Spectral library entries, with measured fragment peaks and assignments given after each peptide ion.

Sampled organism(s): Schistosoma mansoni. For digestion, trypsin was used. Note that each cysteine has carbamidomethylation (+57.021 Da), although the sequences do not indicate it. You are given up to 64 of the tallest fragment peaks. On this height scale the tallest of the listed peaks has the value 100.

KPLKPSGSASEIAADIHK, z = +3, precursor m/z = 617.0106
129.102	97	y(1)-H2O
130.086	12	y(1)-NH3
136.076	21	?
147.113	20	y(1)
149.023	11	?
156.076	8	?
165.102	11	?
173.128	8	?
175.119	43	?
183.148	11	?
185.091	7	?
201.123	24	?
215.139	8	?
217.081	11	?
222.124	11	?
223.156	7	?
229.117	19	?
240.134	48	?
245.131	17	?
251.150	17	?
258.144	12	?
260.197	8	?
266.160	23	y(2)-H2O
284.171	39	y(2)
285.133	16	?
321.192	10	?
321.228	8	b(3)-H2O
339.202	12	?
339.239	14	b(3)
357.212	14	?
366.190	8	?
371.192	8	int(IAAD)
397.255	20	y(3)
446.271	14	?
493.251	16	?
508.252	14	?
512.282	11	y(4)
513.272	14	?
559.357	11	?
583.320	23	y(5)
591.288	7	y(12)-NH3++
649.330	45	?
654.355	61	y(6)
660.402	17	?
677.402	8	?
685.323	18	?
715.422	19	?
722.314	7	?
747.439	61	?
767.441	25	y(7)
851.365	8	?
858.460	14	?
876.480	85	?
935.503	11	?
950.432	21	?
954.492	7	?
975.547	100	?
983.503	19	?
1064.568	15	b(11)-H2O
1082.584	41	b(11)
1097.498	18	?
1214.678	7	?
1303.673	9	?
1382.698	12	y(14)
Reliability: almost certain, 99%